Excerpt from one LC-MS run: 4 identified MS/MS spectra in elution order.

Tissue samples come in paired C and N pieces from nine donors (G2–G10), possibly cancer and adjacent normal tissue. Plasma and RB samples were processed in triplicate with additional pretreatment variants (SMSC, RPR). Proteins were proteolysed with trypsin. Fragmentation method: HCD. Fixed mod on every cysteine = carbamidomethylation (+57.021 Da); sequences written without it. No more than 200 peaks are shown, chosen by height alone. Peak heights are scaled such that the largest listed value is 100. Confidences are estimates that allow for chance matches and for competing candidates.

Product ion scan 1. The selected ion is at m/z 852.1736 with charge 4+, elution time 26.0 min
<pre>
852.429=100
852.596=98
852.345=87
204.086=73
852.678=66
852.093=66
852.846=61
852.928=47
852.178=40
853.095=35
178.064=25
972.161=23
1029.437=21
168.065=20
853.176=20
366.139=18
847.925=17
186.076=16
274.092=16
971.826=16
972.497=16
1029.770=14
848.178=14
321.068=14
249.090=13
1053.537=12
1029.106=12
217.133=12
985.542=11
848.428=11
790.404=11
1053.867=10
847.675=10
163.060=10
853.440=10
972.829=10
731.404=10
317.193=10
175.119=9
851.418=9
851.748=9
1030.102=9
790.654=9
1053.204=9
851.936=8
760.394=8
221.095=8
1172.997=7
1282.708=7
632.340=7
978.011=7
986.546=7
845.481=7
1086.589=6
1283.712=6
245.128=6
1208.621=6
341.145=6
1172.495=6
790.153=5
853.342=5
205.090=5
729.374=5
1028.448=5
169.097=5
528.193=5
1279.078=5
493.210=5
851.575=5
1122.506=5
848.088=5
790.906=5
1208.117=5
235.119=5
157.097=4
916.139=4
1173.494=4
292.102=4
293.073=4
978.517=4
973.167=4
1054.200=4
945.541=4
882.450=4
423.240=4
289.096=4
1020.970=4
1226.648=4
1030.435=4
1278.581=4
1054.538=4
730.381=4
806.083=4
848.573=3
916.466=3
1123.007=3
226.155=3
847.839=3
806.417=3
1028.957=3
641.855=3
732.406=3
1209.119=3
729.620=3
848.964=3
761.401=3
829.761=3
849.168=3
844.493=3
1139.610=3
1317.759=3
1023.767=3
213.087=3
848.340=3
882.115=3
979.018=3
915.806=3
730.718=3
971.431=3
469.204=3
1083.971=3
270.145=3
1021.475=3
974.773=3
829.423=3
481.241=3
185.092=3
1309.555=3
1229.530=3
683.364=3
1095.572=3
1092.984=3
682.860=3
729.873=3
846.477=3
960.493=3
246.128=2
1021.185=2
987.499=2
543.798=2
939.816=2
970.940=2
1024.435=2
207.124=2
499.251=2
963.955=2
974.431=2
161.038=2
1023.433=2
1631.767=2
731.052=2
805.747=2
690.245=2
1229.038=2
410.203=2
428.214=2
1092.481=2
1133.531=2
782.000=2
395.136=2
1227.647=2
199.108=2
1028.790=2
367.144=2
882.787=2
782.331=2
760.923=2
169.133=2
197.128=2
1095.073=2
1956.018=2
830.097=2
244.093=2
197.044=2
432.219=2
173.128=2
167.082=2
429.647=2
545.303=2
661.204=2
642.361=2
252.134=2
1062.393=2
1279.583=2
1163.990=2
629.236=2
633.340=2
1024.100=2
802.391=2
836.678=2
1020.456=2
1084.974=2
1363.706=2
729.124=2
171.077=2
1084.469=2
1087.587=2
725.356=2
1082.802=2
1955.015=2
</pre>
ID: M[Oxidation]TPFPATSAAPEPHPSTSTAQPVTPKPTSQATR [90%]
Identified fragments: [(175.119, "y1"), (760.394, "y7"), (985.542, "y9"), (1086.589, "y10"), (543.798, "y10^2"), (1282.708, "y12"), (641.855, "y12^2"), (1955.015, "y19"), (978.011, "y19^2"), (1095.073, "y21^2"), (1208.117, "y23^2"), (805.747, "y23^3"), (829.423, "y24^3"), (882.115, "y26^3"), (915.806, "y27^3"), (971.826, "y29^3"), (1053.204, "y31^3"), (790.153, "y31^4"), (249.090, "b2"), (493.210, "b4"), (185.092, "b2-CH4SO"), (221.095, "a2"), (847.675, "parent-H2O^4"), (847.925, "parent-NH3^4"), (852.178, "parent^4"), (252.134, "internal PAT-H2O"), (270.145, "internal PAT"), (428.214, "internal PATSA"), (499.251, "internal PATSAA"), (642.361, "y12^2 M+1"), (761.401, "y7 M+1"), (790.404, "y31^4 M+1"), (790.654, "y31^4 M+2"), (790.906, "y31^4 M+3"), (806.083, "y23^3 M+1"), (806.417, "y23^3 M+2"), (829.761, "y24^3 M+1"), (830.097, "y24^3 M+2"), (848.178, "parent-NH3^4 M+1"), (848.428, "parent-NH3^4 M+2"), (852.429, "parent^4 M+1"), (852.678, "parent^4 M+2"), (852.928, "parent^4 M+3"), (882.450, "y26^3 M+1"), (882.787, "y26^3 M+2"), (916.139, "y27^3 M+1"), (916.466, "y27^3 M+2"), (972.161, "y29^3 M+1"), (972.497, "y29^3 M+2"), (972.829, "y29^3 M+3"), (978.517, "y19^2 M+1"), (979.018, "y19^2 M+2"), (986.546, "y9 M+1"), (1053.537, "y31^3 M+1"), (1053.867, "y31^3 M+2"), (1054.200, "y31^3 M+3"), (1087.587, "y10 M+1"), (1095.572, "y21^2 M+1"), (1208.621, "y23^2 M+1"), (1209.119, "y23^2 M+2"), (1283.712, "y12 M+1"), (1956.018, "y19 M+1")]

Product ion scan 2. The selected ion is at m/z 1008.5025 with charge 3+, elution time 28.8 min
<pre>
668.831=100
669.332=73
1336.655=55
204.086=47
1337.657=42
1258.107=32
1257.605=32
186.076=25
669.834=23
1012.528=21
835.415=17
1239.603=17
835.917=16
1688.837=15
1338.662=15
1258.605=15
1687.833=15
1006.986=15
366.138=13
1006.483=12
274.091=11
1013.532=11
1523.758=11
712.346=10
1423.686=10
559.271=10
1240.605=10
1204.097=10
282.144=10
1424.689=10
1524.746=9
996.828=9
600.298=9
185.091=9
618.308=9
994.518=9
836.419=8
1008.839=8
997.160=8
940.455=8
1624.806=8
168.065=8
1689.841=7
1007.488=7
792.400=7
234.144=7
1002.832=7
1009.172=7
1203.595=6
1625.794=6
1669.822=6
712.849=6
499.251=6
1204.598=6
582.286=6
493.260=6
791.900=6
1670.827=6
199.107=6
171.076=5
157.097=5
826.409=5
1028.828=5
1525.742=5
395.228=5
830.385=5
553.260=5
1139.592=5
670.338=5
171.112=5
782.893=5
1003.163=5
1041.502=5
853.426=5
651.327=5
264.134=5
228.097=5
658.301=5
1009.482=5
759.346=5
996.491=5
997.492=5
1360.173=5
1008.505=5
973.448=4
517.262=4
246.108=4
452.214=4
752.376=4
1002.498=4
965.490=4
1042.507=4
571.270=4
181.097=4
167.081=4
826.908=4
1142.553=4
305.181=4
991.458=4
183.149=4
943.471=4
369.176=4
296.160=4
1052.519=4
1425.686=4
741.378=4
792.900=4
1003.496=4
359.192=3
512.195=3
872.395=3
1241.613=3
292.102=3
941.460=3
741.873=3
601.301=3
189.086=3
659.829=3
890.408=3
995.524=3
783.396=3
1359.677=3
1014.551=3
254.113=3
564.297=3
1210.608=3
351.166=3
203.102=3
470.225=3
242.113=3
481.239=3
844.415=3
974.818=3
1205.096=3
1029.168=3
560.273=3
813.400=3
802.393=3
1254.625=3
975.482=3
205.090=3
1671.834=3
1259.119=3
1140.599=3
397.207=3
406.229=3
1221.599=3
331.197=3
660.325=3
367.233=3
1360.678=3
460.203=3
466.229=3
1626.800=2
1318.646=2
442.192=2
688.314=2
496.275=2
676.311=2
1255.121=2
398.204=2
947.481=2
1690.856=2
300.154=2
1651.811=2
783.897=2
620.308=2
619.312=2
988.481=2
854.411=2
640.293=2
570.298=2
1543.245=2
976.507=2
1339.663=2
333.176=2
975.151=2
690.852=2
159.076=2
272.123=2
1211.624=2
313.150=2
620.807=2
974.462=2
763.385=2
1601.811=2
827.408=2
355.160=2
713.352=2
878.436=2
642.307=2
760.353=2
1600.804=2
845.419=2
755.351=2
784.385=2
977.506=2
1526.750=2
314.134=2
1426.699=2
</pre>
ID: TSGLGTTPSPIPTTSTTSPPTTSTTSASTASK [99%]
Identified fragments: [(234.144, "y2"), (305.181, "y3"), (406.229, "y4"), (493.260, "y5"), (564.297, "y6"), (651.327, "y7"), (752.376, "y8"), (853.426, "y9"), (940.455, "y10"), (1041.502, "y11"), (1142.553, "y12"), (1239.603, "y13"), (620.308, "y13^2"), (1336.655, "y14"), (668.831, "y14^2"), (1423.686, "y15"), (712.346, "y15^2"), (813.400, "y17^2"), (1006.483, "y21^2"), (1203.595, "y25^2"), (974.818, "y31^3"), (189.086, "b2"), (246.108, "b3"), (359.192, "b4"), (517.262, "b6"), (618.308, "b7"), (802.393, "b9"), (1012.528, "b11"), (1600.804, "b17"), (1687.833, "b18"), (835.415, "y9-H2O"), (1221.599, "y13-H2O"), (1318.646, "y14-H2O"), (659.829, "y14-H2O^2"), (171.076, "b2-H2O"), (228.097, "b3-H2O"), (398.204, "b5-H2O"), (499.251, "b6-H2O"), (600.298, "b7-H2O"), (784.385, "b9-H2O"), (994.518, "b11-H2O"), (1669.822, "b18-H2O"), (331.197, "a4"), (1002.498, "parent-H2O^3"), (1008.505, "parent^3"), (157.097, "internal PS-CO"), (159.076, "internal GT"), (167.081, "internal PS-H2O"), (171.112, "internal GL"), (181.097, "internal TP-H2O"), (185.091, "internal PS"), (199.107, "internal TP"), (203.102, "internal TT"), (264.134, "internal PSP-H2O"), (282.144, "internal PSP"), (296.160, "internal PPT"), (300.154, "internal TTP"), (395.228, "internal PSPI"), (397.207, "internal PPTT"), (601.301, "b7-H2O M+1"), (619.312, "b7 M+1"), (620.807, "y13^2 M+1"), (660.325, "y14-H2O^2 M+1"), (669.332, "y14^2 M+1"), (669.834, "y14^2 M+2"), (670.338, "y14^2 M+3"), (712.849, "y15^2 M+1"), (713.352, "y15^2 M+2"), (836.419, "y9-H2O M+1"), (941.460, "y10 M+1"), (975.151, "y31^3 M+1"), (975.482, "y31^3 M+2"), (995.524, "b11-H2O M+1"), (1002.832, "parent-H2O^3 M+1"), (1003.163, "parent-H2O^3 M+2"), (1003.496, "parent-H2O^3 M+3"), (1006.986, "y21^2 M+1"), (1007.488, "y21^2 M+2"), (1008.839, "parent^3 M+1"), (1009.172, "parent^3 M+2"), (1013.532, "b11 M+1"), (1042.507, "y11 M+1"), (1204.097, "y25^2 M+1"), (1204.598, "y25^2 M+2"), (1205.096, "y25^2 M+3"), (1240.605, "y13 M+1"), (1241.613, "y13 M+2"), (1337.657, "y14 M+1"), (1338.662, "y14 M+2"), (1339.663, "y14 M+3"), (1424.689, "y15 M+1"), (1425.686, "y15 M+2"), (1426.699, "y15 M+3"), (1601.811, "b17 M+1"), (1670.827, "b18-H2O M+1"), (1671.834, "b18-H2O M+2"), (1688.837, "b18 M+1"), (1689.841, "b18 M+2"), (1690.856, "b18 M+3")]

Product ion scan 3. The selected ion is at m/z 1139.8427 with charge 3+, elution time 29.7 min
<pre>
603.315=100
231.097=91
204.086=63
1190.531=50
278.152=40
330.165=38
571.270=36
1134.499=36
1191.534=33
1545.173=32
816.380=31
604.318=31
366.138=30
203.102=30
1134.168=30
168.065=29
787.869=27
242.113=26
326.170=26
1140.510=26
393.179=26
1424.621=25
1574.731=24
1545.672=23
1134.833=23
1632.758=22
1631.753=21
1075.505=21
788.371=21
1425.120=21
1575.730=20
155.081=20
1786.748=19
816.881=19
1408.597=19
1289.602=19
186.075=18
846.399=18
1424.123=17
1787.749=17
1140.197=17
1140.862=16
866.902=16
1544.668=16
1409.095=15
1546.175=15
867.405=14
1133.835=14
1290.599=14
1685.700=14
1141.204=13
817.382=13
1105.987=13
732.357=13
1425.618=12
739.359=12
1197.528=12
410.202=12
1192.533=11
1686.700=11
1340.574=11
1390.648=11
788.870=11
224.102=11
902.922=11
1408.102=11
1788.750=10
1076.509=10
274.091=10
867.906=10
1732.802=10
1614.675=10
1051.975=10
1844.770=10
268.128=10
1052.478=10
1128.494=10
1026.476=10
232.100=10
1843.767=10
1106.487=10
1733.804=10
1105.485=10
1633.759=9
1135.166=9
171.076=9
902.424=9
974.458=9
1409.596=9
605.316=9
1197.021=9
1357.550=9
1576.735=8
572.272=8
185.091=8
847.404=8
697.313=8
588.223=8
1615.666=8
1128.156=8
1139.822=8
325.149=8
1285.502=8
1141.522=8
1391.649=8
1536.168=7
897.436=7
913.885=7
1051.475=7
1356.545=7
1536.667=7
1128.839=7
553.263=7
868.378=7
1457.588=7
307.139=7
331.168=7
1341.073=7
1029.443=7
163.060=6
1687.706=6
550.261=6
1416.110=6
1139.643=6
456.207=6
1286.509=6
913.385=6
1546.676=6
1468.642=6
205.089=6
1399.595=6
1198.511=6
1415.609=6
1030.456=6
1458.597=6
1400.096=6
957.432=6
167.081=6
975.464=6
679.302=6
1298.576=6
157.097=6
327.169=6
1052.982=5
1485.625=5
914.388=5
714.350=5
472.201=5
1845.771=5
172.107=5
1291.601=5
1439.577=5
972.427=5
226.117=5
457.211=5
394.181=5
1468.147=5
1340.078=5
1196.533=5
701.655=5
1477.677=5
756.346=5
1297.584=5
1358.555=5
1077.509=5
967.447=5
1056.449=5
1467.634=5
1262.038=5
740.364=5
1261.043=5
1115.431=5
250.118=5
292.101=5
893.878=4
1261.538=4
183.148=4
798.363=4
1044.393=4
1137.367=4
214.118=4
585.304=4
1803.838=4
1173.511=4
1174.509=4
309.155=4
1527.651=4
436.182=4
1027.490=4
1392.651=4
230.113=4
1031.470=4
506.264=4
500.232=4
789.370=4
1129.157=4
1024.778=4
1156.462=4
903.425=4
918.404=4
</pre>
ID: TEVPGSPAGTEGNCQEATGPSTVDTQNEPLDMK [99%]
Identified fragments: [(278.152, "y2"), (393.179, "y3"), (506.264, "y4"), (603.315, "y5"), (732.357, "y6"), (846.399, "y7"), (974.458, "y8"), (1075.505, "y9"), (1190.531, "y10"), (1289.602, "y11"), (1390.648, "y12"), (1477.677, "y13"), (1574.731, "y14"), (787.869, "y14^2"), (1631.753, "y15"), (816.380, "y15^2"), (1732.802, "y16"), (866.902, "y16^2"), (1803.838, "y17"), (902.424, "y17^2"), (1261.043, "y23^2"), (1340.078, "y25^2"), (1424.123, "y27^2"), (1467.634, "y28^2"), (1544.668, "y30^2"), (231.097, "b2"), (330.165, "b3"), (571.270, "b6"), (739.359, "b8"), (897.436, "b10"), (1026.476, "b11"), (1485.625, "b15"), (1614.675, "b16"), (1685.700, "b17"), (1786.748, "b18"), (1843.767, "b19"), (585.304, "y5-H2O"), (714.350, "y6-H2O"), (957.432, "y8-NH3"), (1173.511, "y10-NH3"), (1415.609, "y27-NH3^2"), (1536.168, "y30-NH3^2"), (553.263, "b6-H2O"), (203.102, "a2"), (1133.835, "parent-H2O^3"), (155.081, "internal PG"), (157.097, "internal SP-CO"), (167.081, "internal SP-H2O"), (185.091, "internal SP"), (224.102, "internal PGS-H2O"), (226.117, "internal PAG"), (230.113, "internal TQ"), (242.113, "internal PGS"), (326.170, "internal EVP"), (410.202, "internal PGSPA"), (456.207, "internal PAGTE"), (457.211, "internal PLDM"), (500.232, "internal PSTVD"), (232.100, "b2 M+1"), (331.168, "b3 M+1"), (394.181, "y3 M+1"), (572.272, "b6 M+1"), (604.318, "y5 M+1"), (605.316, "y5 M+2"), (740.364, "b8 M+1"), (788.371, "y14^2 M+1"), (788.870, "y14^2 M+2"), (789.370, "y14^2 M+3"), (816.881, "y15^2 M+1"), (817.382, "y15^2 M+2"), (847.404, "y7 M+1"), (867.405, "y16^2 M+1"), (867.906, "y16^2 M+2"), (902.922, "y17^2 M+1"), (903.425, "y17^2 M+2"), (975.464, "y8 M+1"), (1076.509, "y9 M+1"), (1077.509, "y9 M+2"), (1134.168, "parent-H2O^3 M+1"), (1134.499, "parent-H2O^3 M+2"), (1134.833, "parent-H2O^3 M+3"), (1174.509, "y10-NH3 M+1"), (1191.534, "y10 M+1"), (1192.533, "y10 M+2"), (1261.538, "y23^2 M+1"), (1262.038, "y23^2 M+2"), (1290.599, "y11 M+1"), (1291.601, "y11 M+2"), (1340.574, "y25^2 M+1"), (1341.073, "y25^2 M+2"), (1391.649, "y12 M+1"), (1392.651, "y12 M+2"), (1416.110, "y27-NH3^2 M+1"), (1424.621, "y27^2 M+1"), (1425.120, "y27^2 M+2"), (1425.618, "y27^2 M+3"), (1468.147, "y28^2 M+1"), (1468.642, "y28^2 M+2"), (1536.667, "y30-NH3^2 M+1"), (1545.173, "y30^2 M+1"), (1545.672, "y30^2 M+2"), (1546.175, "y30^2 M+3"), (1575.730, "y14 M+1"), (1576.735, "y14 M+2"), (1615.666, "b16 M+1"), (1632.758, "y15 M+1"), (1633.759, "y15 M+2"), (1686.700, "b17 M+1"), (1687.706, "b17 M+2"), (1733.804, "y16 M+1"), (1787.749, "b18 M+1"), (1788.750, "b18 M+2"), (1844.770, "b19 M+1"), (1845.771, "b19 M+2")]

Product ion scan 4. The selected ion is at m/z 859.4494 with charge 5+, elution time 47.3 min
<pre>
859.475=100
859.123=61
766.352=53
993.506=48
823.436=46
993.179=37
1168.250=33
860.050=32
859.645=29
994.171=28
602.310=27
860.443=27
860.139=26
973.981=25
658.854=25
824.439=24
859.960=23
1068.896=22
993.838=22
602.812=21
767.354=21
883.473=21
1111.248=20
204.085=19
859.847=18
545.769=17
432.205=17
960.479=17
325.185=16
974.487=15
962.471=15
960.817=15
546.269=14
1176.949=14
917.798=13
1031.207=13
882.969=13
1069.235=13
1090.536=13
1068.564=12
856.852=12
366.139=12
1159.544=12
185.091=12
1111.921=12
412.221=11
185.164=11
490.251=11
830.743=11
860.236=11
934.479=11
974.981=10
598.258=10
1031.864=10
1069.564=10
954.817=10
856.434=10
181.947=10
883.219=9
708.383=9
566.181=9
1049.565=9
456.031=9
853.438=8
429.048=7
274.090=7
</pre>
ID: KPCPDPAPVQLIVQFLEQASKPSVNEQNQVQPPPDNKR [90%]
Identified fragments: [(823.436, "y7"), (412.221, "y7^2"), (973.981, "y17^2"), (830.743, "y22^3"), (993.179, "y26^3"), (1068.564, "y28^3"), (1111.248, "y29^3"), (598.258, "b5"), (766.352, "b7"), (432.205, "b8^2"), (962.471, "b9"), (1090.536, "b10"), (545.769, "b10^2"), (602.310, "b11^2"), (658.854, "b12^2"), (708.383, "b13^2"), (934.479, "y8-NH3"), (185.091, "internal PS"), (325.185, "internal PVQ"), (546.269, "b10^2 M+1"), (602.812, "b11^2 M+1"), (767.354, "b7 M+1"), (824.439, "y7 M+1"), (974.487, "y17^2 M+1"), (974.981, "y17^2 M+2"), (993.506, "y26^3 M+1"), (993.838, "y26^3 M+2"), (994.171, "y26^3 M+3"), (1068.896, "y28^3 M+1"), (1069.235, "y28^3 M+2"), (1069.564, "y28^3 M+3")]